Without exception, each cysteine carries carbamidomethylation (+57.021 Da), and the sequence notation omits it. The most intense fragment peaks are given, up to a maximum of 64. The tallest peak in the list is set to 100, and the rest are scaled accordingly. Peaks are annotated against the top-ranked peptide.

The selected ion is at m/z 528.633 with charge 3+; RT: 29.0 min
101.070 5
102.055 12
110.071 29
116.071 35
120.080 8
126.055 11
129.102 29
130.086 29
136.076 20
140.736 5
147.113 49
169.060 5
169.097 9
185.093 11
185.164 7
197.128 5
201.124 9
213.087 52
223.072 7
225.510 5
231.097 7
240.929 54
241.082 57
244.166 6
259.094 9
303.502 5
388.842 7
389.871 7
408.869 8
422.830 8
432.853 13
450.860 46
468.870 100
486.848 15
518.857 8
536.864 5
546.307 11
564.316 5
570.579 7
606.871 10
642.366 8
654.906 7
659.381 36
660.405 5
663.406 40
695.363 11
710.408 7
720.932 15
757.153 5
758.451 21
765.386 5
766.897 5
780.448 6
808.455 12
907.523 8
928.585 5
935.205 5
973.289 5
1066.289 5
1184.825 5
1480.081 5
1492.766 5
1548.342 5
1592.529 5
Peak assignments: 147.113 y1 +K, 546.307 y4 +RNE, 659.381 y5 +L, 758.451 y6 +V, 606.871 y10++, 663.406 y11++ +I, 720.932 y12++ +D, 259.094 b2 +[Acetyl]-TD, 129.102 y1-H2O, 130.086 y1-NH3, 642.366 y5-NH3, 241.082 b2-H2O, 116.071 a1, 231.097 a2, 101.070 imm(Q), 102.055 imm(E)
Rank 1: [Acetyl]-TDIQRGLVLRNEK
Probability correct: 99%
Mods: acetylation on the N-terminus
Monoisotopic mass: 1582.8791 Da
Matched intensity: 39%
Bond coverage: 7 of 12
From protein: ATP-dependent 6-phosphofructokinase, liver type (PFKL, P17858)
Order not fixed by the main ion series: Q4-L7, R10-E12

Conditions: Species of origin: Homo sapiens. Protein cleavage by trypsin. Fragmentation used: HCD.